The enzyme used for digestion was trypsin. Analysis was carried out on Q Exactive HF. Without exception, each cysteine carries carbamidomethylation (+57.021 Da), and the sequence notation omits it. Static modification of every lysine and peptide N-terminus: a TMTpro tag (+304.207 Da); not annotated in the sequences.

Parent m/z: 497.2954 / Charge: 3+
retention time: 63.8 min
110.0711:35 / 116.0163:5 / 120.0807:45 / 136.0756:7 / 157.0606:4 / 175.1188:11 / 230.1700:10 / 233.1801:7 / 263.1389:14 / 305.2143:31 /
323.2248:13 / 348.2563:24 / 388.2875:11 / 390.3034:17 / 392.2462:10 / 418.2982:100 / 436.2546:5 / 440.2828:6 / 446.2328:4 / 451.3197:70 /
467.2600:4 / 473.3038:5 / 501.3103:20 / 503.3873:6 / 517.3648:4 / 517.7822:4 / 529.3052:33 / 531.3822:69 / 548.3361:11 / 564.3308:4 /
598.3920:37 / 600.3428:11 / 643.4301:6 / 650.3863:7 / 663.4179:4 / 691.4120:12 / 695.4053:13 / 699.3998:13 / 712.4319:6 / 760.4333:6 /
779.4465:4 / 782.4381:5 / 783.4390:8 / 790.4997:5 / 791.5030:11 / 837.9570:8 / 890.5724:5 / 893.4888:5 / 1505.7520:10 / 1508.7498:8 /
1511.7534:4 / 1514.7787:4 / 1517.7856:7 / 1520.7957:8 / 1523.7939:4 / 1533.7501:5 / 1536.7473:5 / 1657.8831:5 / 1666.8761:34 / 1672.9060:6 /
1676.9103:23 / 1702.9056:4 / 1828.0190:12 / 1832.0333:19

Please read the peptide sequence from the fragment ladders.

With a charge of 3+, the precursor at m/z 497.2954 amounts to 1488.864 Da as a neutral molecule.

With water plus a proton (19.018) as the starting point, the y ladder from the C-terminus reads:
y1 451.3197: +432.3019 = K(+304.21)
y2 598.3920: +147.0723 = F
y3 712.4319: +114.0399 = N
From the last y ion to the whole peptide (MH+): 777.44 = residues not identified by this step

The b ladder begins at 1.007 (a proton) and is read from the N-terminus:
b1 418.2982: +417.2909 = L/I with the terminal +304.21
b2 531.3822: +113.0840 = L/I
b3 691.4120: +160.0298 = C(+57.02)

Across the two ladders, b 691.4120 to the complement of y 712.4319: 87.04 = S

LICSNFK, calculated mass 1488.862 Da, is the peptide that was matched. The ladders do not distinguish L from I.

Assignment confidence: firm
Assignments:
  418.2982 b1
  451.3197 y1
  531.3822 b2
  120.0807 immonium F
  598.3920 y2
  305.2143 intact tag
  390.3034 a1
  695.4053 y3-NH3
  691.4120 b3
  712.4319 y3
  503.3873 a2
  760.4333 b4-H2O
  782.4381 y4-NH3
  663.4179 a3